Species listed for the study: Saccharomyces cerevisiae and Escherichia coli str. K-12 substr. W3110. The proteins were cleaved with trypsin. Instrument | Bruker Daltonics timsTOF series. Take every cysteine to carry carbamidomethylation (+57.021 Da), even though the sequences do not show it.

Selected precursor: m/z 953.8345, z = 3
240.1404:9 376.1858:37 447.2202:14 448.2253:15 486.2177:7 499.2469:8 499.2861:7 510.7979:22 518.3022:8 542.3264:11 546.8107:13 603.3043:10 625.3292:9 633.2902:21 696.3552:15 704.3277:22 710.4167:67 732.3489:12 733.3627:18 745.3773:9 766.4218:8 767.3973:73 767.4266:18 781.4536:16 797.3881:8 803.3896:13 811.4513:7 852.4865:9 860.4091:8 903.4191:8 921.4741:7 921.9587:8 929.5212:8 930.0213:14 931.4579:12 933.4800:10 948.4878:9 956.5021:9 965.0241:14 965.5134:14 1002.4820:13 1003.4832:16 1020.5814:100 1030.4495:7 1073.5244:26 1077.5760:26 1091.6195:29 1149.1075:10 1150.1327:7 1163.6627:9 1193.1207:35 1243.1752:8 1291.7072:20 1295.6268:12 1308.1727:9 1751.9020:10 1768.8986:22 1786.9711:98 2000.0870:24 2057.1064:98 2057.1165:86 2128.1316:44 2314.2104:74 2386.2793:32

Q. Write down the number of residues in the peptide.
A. 32 residues long.

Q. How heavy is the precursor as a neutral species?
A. 2858.482 Da, found by subtracting 1.00728 from the m/z and multiplying the difference by 3.

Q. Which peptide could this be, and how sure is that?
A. VFEVAGEAGAAAPAAKQEAAPAAAPAPAAGVK - near certain, 99%

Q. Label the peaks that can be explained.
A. 376.1858: b3 | 447.2202: int(FEVA) | 510.7979: y12++ | 542.3264: y6 | 603.3043: b6 | 625.3292: int(PAAKQE) | 710.4167: y8 | 732.3489: b7 | 781.4536: y9 | 803.3896: b8 | 852.4865: y10 | 860.4091: b9 | 929.5212: y21++ | 930.0213: y21++ M+1 | 931.4579: b10 | 956.5021: y22-NH3++ | 965.0241: y22++ | 1002.4820: b11 | 1020.5814: y12 | 1073.5244: b12 | 1091.6195: y13 | 1149.1075: y27-NH3++ | 1193.1207: y28++ | 1291.7072: y15 | 1768.8986: b19 | 1786.9711: y20 | 2000.0870: y23 | 2057.1165: y24 | 2128.1316: y25 | 2314.2104: y27

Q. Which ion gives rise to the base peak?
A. At m/z 1020.5814: y12, corresponding to the last 12 residues (PAAAPAPAAGVK), charge 1+.

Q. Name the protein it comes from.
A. Dihydrolipoyllysine-residue acetyltransferase component of pyruvate dehydrogenase complex (aceF, P06959, Escherichia coli), residues 176 to 207.